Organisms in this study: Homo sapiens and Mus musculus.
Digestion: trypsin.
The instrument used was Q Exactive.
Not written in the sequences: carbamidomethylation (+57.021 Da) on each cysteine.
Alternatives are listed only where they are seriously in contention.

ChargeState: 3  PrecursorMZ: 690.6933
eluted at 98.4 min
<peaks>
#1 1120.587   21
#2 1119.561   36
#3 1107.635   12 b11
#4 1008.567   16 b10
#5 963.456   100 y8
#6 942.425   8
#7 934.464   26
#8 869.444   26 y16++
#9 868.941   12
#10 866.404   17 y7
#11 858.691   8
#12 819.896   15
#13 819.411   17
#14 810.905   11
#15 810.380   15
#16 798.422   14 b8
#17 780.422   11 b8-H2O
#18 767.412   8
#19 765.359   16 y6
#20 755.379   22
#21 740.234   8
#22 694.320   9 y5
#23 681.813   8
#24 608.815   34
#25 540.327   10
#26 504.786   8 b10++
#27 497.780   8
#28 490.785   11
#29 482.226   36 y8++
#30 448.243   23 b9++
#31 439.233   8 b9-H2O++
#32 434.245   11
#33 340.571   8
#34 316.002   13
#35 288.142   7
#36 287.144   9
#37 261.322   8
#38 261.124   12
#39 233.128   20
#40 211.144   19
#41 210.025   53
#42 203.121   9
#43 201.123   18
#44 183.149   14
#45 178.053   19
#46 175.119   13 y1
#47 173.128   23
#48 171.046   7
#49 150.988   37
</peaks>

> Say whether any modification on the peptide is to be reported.
No, there is none to report.

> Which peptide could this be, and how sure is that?
FGKHGGTIPIVPTAEFQDR
Confidence: high, 90%